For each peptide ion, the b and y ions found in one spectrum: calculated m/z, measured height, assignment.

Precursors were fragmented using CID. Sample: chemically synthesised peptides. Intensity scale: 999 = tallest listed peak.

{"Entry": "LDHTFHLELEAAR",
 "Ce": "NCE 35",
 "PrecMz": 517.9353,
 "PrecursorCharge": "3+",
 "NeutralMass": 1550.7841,
 "ms2": [[175.119, 48, "y1"], [183.592, 48, "b3++"], [229.118, 48, "b2"], [246.156, 48, "y2"], [280.164, 24, "y5++"], [317.193, 214, "y3"], [344.685, 24, "y6++"], [366.177, 119, "b3"], [376.180, 381, "b6++"], [401.227, 167, "y7++"], [432.722, 523, "b7++"], [446.236, 500, "y4"], [467.225, 48, "b4"], [469.756, 143, "y8++"], [497.243, 881, "b8++"], [543.291, 214, "y9++"], [553.785, 238, "b9++"], [559.320, 999, "y5"], [593.814, 595, "y10++"], [614.293, 48, "b5"], [618.306, 190, "b10++"], [653.825, 333, "b11++"], [662.344, 761, "y11++"], [688.362, 904, "y6"], [689.344, 285, "b12++"], [719.857, 333, "y12++"], [751.352, 333, "b6"], [801.446, 309, "y7"], [993.479, 24, "b8"]]}

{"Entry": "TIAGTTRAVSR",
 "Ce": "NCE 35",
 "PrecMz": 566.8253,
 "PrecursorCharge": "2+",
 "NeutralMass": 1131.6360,
 "ms2": [[175.119, 186, "y1"], [215.139, 288, "b2"], [262.151, 119, "y2"], [286.176, 68, "b3"], [294.682, 68, "y5++"], [343.198, 34, "b4"], [345.206, 85, "y6++"], [361.219, 85, "y3"], [386.719, 169, "b8++"], [395.730, 68, "y7++"], [424.241, 203, "y8++"], [432.257, 305, "y4"], [436.253, 34, "b9++"], [444.245, 85, "b5"], [459.759, 356, "y9++"], [516.301, 135, "y10++"], [545.293, 999, "b6"], [588.358, 34, "y5"], [689.405, 34, "y6"], [701.394, 152, "b7"], [772.431, 51, "b8"], [847.474, 51, "y8"], [871.500, 271, "b9"], [918.512, 119, "y9"], [958.532, 423, "b10"]]}

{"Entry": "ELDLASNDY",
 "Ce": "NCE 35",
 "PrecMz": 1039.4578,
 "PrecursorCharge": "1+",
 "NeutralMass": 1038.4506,
 "ms2": [[358.161, 51, "b3"], [411.151, 102, "y3"], [471.245, 68, "b4"], [498.183, 220, "y4"], [542.282, 576, "b5"], [569.220, 322, "y5"], [629.314, 220, "b6"], [682.304, 186, "y6"], [743.357, 254, "b7"], [797.331, 237, "y7"], [858.384, 999, "b8"]]}

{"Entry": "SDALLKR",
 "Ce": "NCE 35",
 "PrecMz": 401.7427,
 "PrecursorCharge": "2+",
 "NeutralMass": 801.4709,
 "ms2": [[175.119, 210, "y1"], [203.066, 130, "b2"], [265.195, 30, "y4++"], [274.103, 210, "b3"], [300.713, 999, "y5++"], [303.214, 150, "y2"], [358.227, 140, "y6++"], [387.187, 140, "b4"], [416.298, 360, "y3"], [500.271, 70, "b5"], [529.382, 200, "y4"], [600.419, 180, "y5"]]}

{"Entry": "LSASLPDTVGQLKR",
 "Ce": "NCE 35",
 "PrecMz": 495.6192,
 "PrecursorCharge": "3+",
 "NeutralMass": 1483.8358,
 "ms2": [[201.123, 70, "b2"], [359.193, 10, "b4"], [401.251, 20, "y7++"], [472.277, 30, "b5"], [507.291, 160, "y9++"], [563.833, 50, "y10++"], [607.349, 150, "y11++"], [642.867, 999, "y12++"], [686.383, 370, "y13++"]]}

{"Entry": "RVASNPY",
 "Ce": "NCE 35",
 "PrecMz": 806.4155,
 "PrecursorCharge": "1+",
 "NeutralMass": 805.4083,
 "ms2": [[256.177, 20, "b2"], [279.134, 180, "y2"], [327.214, 70, "b3"], [393.177, 20, "y3"], [414.246, 250, "b4"], [528.289, 999, "b5"], [625.342, 270, "b6"]]}

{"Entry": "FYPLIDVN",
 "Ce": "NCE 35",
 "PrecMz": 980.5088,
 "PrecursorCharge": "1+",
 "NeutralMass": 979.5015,
 "ms2": [[311.139, 20, "b2"], [408.192, 30, "b3"], [460.240, 40, "y4"], [521.276, 90, "b4"], [573.324, 10, "y5"], [634.360, 290, "b5"], [670.377, 979, "y6"], [749.387, 140, "b6"], [848.455, 999, "b7"]]}

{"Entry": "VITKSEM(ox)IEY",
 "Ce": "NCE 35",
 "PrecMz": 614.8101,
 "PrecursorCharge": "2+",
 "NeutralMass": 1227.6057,
 "ms2": [[182.081, 90, "y1"], [213.160, 130, "b2"], [311.124, 90, "y2"], [314.207, 40, "b3"], [403.210, 30, "b7++"], [424.208, 100, "y3"], [442.302, 60, "b4"], [459.752, 140, "b8++"], [508.734, 30, "y8++"], [524.273, 999, "b9++"], [529.334, 30, "b5"], [565.276, 20, "y9++"], [571.243, 70, "y4"], [658.377, 70, "b6"], [700.286, 20, "y5"], [787.318, 70, "y6"], [805.412, 270, "b7"], [915.413, 50, "y7"], [918.496, 529, "b8"], [1016.461, 490, "y8"], [1047.539, 679, "b9"]]}

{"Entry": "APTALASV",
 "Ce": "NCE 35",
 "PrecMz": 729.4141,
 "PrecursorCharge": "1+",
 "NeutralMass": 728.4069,
 "ms2": [[270.145, 50, "b3"], [341.182, 80, "b4"], [389.239, 10, "y4"], [454.266, 430, "b5"], [460.277, 20, "y5"], [525.303, 999, "b6"], [561.324, 10, "y6"], [612.335, 420, "b7"], [658.377, 50, "y7"]]}